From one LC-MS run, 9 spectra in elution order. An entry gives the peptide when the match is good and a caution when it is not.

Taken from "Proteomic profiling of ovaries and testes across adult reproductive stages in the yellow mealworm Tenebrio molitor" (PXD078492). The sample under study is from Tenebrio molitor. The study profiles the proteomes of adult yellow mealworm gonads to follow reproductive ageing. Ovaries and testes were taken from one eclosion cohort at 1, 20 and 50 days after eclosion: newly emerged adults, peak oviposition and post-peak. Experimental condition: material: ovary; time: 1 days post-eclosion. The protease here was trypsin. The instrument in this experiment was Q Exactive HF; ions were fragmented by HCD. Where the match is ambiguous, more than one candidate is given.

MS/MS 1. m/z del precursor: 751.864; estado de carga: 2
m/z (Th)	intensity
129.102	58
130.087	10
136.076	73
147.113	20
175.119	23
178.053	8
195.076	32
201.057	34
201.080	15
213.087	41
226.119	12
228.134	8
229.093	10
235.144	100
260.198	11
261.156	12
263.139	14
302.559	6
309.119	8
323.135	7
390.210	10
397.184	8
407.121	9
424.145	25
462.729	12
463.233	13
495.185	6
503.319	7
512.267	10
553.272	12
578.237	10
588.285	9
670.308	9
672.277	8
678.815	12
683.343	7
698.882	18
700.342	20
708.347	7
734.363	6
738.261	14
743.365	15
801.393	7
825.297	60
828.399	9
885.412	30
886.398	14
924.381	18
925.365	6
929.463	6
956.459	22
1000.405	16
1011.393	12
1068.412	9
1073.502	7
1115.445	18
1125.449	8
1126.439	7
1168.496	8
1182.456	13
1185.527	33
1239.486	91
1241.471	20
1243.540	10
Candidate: TNH(+57.02)FDNVDDKIK
How sure: less likely, 25%
Other possibilities: (+57.02)-TNHFDNVDDKIK, less likely, 10%
The site of the modification is ambiguous.
Annotated peaks under the best match: 129.102 = y1-H2O, 130.087 = y1-NH3, 147.113 = y1, 260.198 = y2, 503.319 = y4, 670.308 = b11-NH3(2+), 672.277 = b5, 678.815 = b11(2+), 743.365 = precursor-NH3(2+), 929.463 = y8-NH3, 1000.405 = b8, 1115.445 = b9, 1243.540 = b10

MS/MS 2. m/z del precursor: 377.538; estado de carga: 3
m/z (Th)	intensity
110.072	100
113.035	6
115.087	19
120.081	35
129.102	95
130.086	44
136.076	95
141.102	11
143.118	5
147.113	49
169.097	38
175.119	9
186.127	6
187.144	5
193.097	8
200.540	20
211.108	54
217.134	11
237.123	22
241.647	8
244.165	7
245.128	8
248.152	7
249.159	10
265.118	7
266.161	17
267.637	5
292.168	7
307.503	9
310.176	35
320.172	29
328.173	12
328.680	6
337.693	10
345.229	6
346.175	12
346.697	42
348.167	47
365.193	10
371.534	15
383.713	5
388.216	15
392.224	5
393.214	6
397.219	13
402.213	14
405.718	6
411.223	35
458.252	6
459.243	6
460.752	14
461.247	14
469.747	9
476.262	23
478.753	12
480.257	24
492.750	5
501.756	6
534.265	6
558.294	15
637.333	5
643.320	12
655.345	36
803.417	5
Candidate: LN(-17.03)HKPFTYK
How sure: more likely than not, 75%
Annotated peaks: 110.072 = imm. H, 120.081 = imm. F, 129.102 = y1-H2O, 130.086 = y1-NH3, 136.076 = imm. Y, 147.113 = y1, 193.097 = b2-H2O, 211.108 = b2, 217.134 = internal PF-CO, 237.123 = internal TY-CO, 245.128 = internal PF, 265.118 = internal TY, 266.161 = internal HK, 292.168 = y2-H2O, 307.503 = y7(3+), 310.176 = y2, 320.172 = a3, 328.173 = y5(2+), 346.175 = internal PFT, 348.167 = b3, 371.534 = precursor-H2O(3+), 383.713 = y6-NH3(2+), 392.224 = y6(2+), 393.214 = y3-H2O, 402.213 = b7-H2O(2+), 411.223 = y3, 458.252 = b4-H2O, 460.752 = y7(2+), 476.262 = b4, 492.750 = b8(2+), 558.294 = y4, 637.333 = y5-H2O, 655.345 = y5, 803.417 = b7-H2O

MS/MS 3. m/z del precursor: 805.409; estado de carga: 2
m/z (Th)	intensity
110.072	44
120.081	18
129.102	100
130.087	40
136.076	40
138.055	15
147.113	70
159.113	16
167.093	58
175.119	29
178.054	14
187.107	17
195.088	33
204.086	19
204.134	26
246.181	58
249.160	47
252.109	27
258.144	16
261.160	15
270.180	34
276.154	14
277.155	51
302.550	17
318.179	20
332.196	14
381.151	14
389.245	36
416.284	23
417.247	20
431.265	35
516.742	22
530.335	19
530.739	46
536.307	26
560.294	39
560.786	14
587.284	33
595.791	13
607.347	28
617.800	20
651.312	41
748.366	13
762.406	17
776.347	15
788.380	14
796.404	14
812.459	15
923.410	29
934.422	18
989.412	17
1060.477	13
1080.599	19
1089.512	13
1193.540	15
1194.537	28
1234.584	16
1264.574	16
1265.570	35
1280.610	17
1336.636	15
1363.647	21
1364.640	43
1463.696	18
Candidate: IYVN(+0.98)SDRETDAVVK
How sure: highly likely, 85%
Mods: deamidation on N4 | Calculated monoisotopic mass: 1608.7995 Da
Annotated peaks: 129.102 = y1-H2O, 130.087 = y1-NH3, 136.076 = imm. Y, 147.113 = y1, 246.181 = y2, 249.160 = a2, 270.180 = internal AVV, 277.155 = b2, 416.284 = y4, 560.294 = y10(2+), 617.800 = y11(2+), 796.404 = precursor-H2O(2+), 1194.537 = b10, 1234.584 = y11, 1265.570 = b11, 1336.636 = a12, 1364.640 = b12, 1463.696 = b13

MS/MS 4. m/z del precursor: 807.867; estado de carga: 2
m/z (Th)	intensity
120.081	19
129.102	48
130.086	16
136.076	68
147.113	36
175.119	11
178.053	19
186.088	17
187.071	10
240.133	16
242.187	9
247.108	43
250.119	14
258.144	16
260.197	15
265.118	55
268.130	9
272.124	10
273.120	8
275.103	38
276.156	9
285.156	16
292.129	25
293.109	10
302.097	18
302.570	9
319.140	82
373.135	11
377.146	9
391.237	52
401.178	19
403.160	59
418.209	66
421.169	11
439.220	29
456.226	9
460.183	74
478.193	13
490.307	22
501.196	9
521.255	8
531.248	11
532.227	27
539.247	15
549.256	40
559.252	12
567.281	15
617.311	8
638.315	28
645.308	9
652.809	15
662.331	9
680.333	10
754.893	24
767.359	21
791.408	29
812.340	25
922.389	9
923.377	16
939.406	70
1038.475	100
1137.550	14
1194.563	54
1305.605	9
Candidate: EYQGVVD(+57.02)EAQYEK
How sure: more likely than not, 75%
Annotated peaks: 129.102 = y1-H2O, 130.086 = y1-NH3, 136.076 = imm. Y, 147.113 = y1, 186.088 = internal QG, 258.144 = y2-H2O, 265.118 = a2, 272.124 = internal VD(+57.02), 275.103 = b2-H2O, 276.156 = y2, 285.156 = internal QGV, 292.129 = internal YQ, 302.097 = internal D(+57.02)E, 373.135 = internal D(+57.02)EA, 403.160 = b3-H2O, 421.169 = b3, 439.220 = y3, 460.183 = b4-H2O, 478.193 = b4, 501.196 = internal D(+57.02)EAQ, 559.252 = b5-H2O, 567.281 = y4, 638.315 = y5, 652.809 = y11-H2O(2+), 767.359 = y6, 922.389 = y7-NH3, 939.406 = y7, 1038.475 = y8, 1137.550 = y9, 1194.563 = y10, 1305.605 = y11-NH3

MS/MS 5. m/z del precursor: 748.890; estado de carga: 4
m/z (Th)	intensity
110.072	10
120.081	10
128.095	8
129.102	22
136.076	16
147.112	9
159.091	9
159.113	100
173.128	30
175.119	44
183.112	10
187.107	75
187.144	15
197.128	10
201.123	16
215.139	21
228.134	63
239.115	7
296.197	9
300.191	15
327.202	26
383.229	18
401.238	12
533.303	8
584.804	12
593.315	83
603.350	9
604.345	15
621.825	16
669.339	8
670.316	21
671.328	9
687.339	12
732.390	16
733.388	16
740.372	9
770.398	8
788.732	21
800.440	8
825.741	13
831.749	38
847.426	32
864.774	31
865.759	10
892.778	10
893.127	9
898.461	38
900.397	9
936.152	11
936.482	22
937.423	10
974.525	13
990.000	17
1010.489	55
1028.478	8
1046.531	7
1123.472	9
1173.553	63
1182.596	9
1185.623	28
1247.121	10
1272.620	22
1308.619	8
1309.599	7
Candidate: SVITVEGNTLH(+57.02)EVQKDPNGGKETVIDR
How sure: about even, 45%
Other possibilities: SVITVEGNTLHE(+57.02)VQKDPNGGKETVIDR, less likely, 20%; SVITVEGNTLHEVQKD(+57.02)PNGGKETVIDR, less likely, 5%
The site of the modification is ambiguous.
Annotated peaks under the best match: 110.072 = imm. H, 159.113 = a2, 173.128 = internal TV-CO, 175.119 = y1, 183.112 = internal TV-H2O, 187.107 = b2, 187.144 = internal IT-CO, 197.128 = internal IT-H2O, 201.123 = internal TV, 215.139 = internal IT, 228.134 = internal VQ, 300.191 = b3, 383.229 = b4-H2O, 401.238 = b4, 584.804 = y11-NH3(2+), 593.315 = y11(2+), 603.350 = y5, 669.339 = b12(2+), 732.390 = y6, 770.398 = y14-NH3(2+), 788.732 = y21(3+), 831.749 = y22(3+), 864.774 = y23(3+), 898.461 = y24(3+), 936.152 = y25(3+), 936.482 = y25(3+)+i, 974.525 = y9, 990.000 = y17(2+), 1046.531 = y18(2+), 1182.596 = y21(2+), 1185.623 = y11, 1247.121 = y22(2+)

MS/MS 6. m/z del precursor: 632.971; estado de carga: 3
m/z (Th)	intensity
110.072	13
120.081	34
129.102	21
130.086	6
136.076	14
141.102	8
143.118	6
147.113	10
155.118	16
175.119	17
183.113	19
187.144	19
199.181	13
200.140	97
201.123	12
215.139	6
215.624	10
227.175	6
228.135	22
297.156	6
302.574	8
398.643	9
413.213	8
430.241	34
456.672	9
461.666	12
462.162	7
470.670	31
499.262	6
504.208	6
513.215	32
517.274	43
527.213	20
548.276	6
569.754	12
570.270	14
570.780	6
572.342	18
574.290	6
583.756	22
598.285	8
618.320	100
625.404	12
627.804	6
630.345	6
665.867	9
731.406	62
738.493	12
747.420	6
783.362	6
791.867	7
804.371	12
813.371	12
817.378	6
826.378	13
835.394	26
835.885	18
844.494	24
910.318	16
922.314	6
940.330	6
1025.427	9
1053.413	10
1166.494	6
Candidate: NISVNDDGSILITSPTGR plus a calcium ion in place of two protons (+37.947 Da), site not determined
How sure: highly likely, 90%
Annotated peaks: 175.119 = y1, 183.113 = internal IS-H2O, 187.144 = internal IT-CO, 199.181 = internal IL-CO, 200.140 = a2, 201.123 = internal IS, 215.139 = internal IT, 215.624 = y4(2+), 227.175 = internal IL, 228.135 = b2, 297.156 = b3-H2O, 413.213 = y4-NH3, 430.241 = y4, 499.262 = y5-H2O, 517.274 = y5, 618.320 = y6, 627.804 = y12(2+), 731.406 = y7, 783.362 = y15-NH3(2+), 791.867 = y15(2+), 826.378 = y16-H2O(2+), 835.394 = y16(2+), 844.494 = y8, 922.314 = b9-H2O, 940.330 = b9, 1025.427 = a10, 1053.413 = b10, 1166.494 = b11

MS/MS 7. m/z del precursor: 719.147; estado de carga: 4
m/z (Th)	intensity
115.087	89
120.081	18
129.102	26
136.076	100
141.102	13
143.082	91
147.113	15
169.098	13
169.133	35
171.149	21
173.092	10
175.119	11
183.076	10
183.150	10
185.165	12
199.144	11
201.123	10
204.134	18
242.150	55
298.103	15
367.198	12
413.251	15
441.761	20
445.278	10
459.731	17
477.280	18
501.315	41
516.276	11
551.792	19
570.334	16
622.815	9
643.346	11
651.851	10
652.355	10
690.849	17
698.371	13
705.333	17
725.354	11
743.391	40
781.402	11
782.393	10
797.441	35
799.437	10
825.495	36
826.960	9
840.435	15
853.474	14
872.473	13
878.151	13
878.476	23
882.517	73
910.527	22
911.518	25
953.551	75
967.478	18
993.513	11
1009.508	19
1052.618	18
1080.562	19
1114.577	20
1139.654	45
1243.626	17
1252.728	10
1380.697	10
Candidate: (+43.01)-VVISRPTGPSGQGNLDISVAGPNIPTKR
How sure: less likely, 35%
Annotated peaks: 115.087 = a1, 143.082 = b1, 175.119 = y1, 201.123 = internal IS, 242.150 = b2, 413.251 = y7(2+), 441.761 = y8(2+), 477.280 = y9(2+), 501.315 = y4, 570.334 = y11(2+), 825.495 = y7, 878.151 = y26(3+), 882.517 = y8, 953.551 = y9, 1052.618 = y10, 1139.654 = y11, 1252.728 = y12

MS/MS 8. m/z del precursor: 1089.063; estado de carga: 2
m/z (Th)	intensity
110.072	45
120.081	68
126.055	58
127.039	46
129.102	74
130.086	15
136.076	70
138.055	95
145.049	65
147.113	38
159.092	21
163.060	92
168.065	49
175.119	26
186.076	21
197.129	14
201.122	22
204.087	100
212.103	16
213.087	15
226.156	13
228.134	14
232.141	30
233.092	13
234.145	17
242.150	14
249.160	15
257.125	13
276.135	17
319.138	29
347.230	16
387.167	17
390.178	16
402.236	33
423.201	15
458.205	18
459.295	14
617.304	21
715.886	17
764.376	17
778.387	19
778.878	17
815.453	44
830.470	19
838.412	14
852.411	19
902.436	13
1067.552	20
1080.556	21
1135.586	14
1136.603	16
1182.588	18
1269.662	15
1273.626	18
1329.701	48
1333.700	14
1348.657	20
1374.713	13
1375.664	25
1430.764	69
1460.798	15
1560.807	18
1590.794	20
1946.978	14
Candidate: (+43.01)-FQANLDVQQFKPEEITVK
How sure: about even, 40%
Annotated peaks: 120.081 = imm. F, 129.102 = y1-H2O, 130.086 = y1-NH3, 147.113 = y1, 319.138 = b2, 347.230 = y3, 390.178 = b3, 617.304 = b5, 815.453 = y7, 1080.556 = precursor-NH3(2+), 1329.701 = y11-NH3, 1560.807 = y13

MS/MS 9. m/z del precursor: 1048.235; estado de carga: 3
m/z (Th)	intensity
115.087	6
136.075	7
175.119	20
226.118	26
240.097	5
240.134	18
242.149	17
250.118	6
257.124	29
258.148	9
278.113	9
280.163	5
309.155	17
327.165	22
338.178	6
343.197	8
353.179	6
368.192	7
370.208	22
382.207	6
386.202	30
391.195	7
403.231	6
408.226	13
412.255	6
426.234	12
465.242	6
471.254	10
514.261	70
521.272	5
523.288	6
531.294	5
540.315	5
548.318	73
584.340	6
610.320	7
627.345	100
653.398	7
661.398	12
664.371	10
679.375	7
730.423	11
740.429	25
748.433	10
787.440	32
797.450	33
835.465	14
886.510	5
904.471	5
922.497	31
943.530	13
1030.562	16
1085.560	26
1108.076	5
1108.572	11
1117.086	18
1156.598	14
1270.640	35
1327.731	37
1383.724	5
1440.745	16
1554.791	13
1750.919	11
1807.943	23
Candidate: (+43.01)-TIQQLLGIPQTVGPVNGINAYSSSLPLYR
How sure: highly likely, 90%
Mods: carbamylation on the N-terminus | Calculated monoisotopic mass: 3141.6822 Da
Annotated peaks: 136.075 = imm. Y, 175.119 = y1, 226.118 = internal PQ, 240.134 = b2-H2O, 242.149 = internal IQ, 257.124 = internal QQ, 258.148 = b2, 309.155 = internal PQT-H2O, 327.165 = internal PQT, 338.178 = y2, 368.192 = b3-H2O, 370.208 = internal IQQ, 386.202 = b3, 412.255 = internal QLLG, 426.234 = internal PQTV, 514.261 = b4, 531.294 = y4-NH3, 548.318 = y4, 610.320 = b5-NH3, 627.345 = b5, 661.398 = y5, 730.423 = y6-H2O, 740.429 = b6, 748.433 = y6, 797.450 = b7, 835.465 = y7, 904.471 = y17(2+), 922.497 = y8, 1085.560 = y9, 1108.076 = y21-H2O(2+), 1108.572 = y21-NH3(2+), 1117.086 = y21(2+), 1156.598 = y10, 1270.640 = y11, 1383.724 = y12, 1440.745 = y13, 1554.791 = y14, 1750.919 = y16, 1807.943 = y17